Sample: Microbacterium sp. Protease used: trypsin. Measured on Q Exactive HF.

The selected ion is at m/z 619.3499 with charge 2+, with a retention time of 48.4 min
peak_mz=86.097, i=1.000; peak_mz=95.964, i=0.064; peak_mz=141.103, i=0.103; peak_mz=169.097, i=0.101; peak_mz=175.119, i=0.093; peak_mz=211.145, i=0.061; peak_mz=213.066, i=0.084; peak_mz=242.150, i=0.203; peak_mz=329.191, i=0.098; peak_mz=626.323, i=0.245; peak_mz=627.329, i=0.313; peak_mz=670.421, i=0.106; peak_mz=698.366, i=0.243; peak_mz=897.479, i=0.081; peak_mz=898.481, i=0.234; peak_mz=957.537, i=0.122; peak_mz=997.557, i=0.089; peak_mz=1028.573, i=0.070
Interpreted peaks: {"imm. L/I": 86.097, "y6": 626.323, "b3": 242.150, "int AP-CO": 141.103, "int AP": 169.097, "y3": 329.191, "y1": 175.119, "y9": 897.479}
Ranking:
  AGIVSLAPAEPGR (confidence 0.90)
Elemental formula: C54H92N16O17
Share of listed intensity explained: 58%
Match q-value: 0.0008
Neutral mass: 1236.685 Da
Order not shown by the fragments: A1-I3, S5-A7, P8-E10, P11-G12